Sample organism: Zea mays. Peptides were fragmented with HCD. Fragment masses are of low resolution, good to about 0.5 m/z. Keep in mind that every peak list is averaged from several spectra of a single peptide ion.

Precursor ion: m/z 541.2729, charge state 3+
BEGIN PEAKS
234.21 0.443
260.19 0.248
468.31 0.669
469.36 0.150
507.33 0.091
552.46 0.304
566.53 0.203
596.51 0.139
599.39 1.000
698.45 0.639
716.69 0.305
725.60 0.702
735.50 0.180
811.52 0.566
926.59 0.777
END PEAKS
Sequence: ATWLSHDIVMFSSK
Match confidence: 99%
Other candidates: none
Mods: none
Elemental formula: C74H112N18O21S
Backbone bonds with an ion: 7 of 13
Order not shown by the fragments: A1-T2, W3-H6, F11-S12, S13-K14
Peaks accounted for: 599.39 [y5]; 926.59 [y8]; 725.60 [y12++]; 468.31 [y4]; 698.45 [y6]; 811.52 [y7]; 234.21 [y2]; 469.36 [y4 isotope]